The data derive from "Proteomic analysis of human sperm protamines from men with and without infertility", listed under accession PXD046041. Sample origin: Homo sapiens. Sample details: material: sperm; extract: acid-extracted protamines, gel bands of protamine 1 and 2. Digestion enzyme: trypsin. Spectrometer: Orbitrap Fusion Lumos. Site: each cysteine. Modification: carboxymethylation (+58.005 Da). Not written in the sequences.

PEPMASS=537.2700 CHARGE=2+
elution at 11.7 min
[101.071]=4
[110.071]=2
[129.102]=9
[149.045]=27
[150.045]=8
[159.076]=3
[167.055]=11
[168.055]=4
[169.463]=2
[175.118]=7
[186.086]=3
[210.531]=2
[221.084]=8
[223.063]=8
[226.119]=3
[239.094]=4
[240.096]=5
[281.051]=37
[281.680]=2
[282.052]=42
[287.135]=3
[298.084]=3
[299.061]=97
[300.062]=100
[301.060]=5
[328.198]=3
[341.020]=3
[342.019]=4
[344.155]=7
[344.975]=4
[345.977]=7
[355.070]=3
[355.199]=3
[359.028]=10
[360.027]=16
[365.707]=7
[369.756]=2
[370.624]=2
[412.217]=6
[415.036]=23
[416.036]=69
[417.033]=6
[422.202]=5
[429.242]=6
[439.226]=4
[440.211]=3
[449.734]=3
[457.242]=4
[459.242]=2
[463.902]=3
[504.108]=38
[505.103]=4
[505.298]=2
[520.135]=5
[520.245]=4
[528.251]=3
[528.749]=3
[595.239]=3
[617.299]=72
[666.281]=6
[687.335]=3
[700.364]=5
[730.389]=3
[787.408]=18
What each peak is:
mz,ion
101.071,Imm-Q
159.076,b2+
175.118,y1+
287.135,b3+
344.155,b4+
429.242,a5+
439.226,b5-H2O+
440.211,b5-NH3+
457.242,b5+
520.245,y5+
528.749,p-NH3++
617.299,y6+
730.389,y7+
787.408,y8+
Possible sequences:
#1 TGQGLPSSGNR: 99%
Modifications: none
Error: -0.6 ppm
Bonds covered: 6 of 10
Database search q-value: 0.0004
Observed mass: 1072.525 Da
Residues whose order the peaks leave open: T1-G2, S7-N10